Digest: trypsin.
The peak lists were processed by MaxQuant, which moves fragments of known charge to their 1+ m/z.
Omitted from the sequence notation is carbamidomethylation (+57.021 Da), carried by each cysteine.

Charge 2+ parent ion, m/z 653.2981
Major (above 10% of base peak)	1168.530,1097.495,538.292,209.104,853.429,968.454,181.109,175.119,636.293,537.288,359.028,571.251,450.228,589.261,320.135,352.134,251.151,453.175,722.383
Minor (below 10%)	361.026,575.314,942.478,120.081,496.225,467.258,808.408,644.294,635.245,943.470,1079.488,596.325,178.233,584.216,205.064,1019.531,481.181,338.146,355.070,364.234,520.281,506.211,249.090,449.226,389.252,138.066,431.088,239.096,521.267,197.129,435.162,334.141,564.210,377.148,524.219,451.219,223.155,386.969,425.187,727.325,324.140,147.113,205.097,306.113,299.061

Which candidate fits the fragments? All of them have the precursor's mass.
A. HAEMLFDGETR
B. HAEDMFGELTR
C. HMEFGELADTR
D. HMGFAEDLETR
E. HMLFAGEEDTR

The answer is B, HAEDMFGELTR. Totals of matched b and y ions: 6 for A, 12 for B, 3 for C, 2 for D and 2 for E.

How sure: very strong
Annotation: 120.081 is imm(F) | 175.119 is y1 | 181.109 is a2 | 205.097 is int FG | 209.104 is b2 | 320.135 is b3-H2O | 334.141 is int FGE | 338.146 is b3 | 389.252 is y3 | 435.162 is b4-H2O | 453.175 is b4 | 575.314 is y5 | 584.216 is b5 | 644.294 is parent-H2O 2+ | 722.383 is y6 | 853.429 is y7 | 968.454 is y8 | 1079.488 is y9-H2O | 1097.495 is y9 | 1168.530 is y10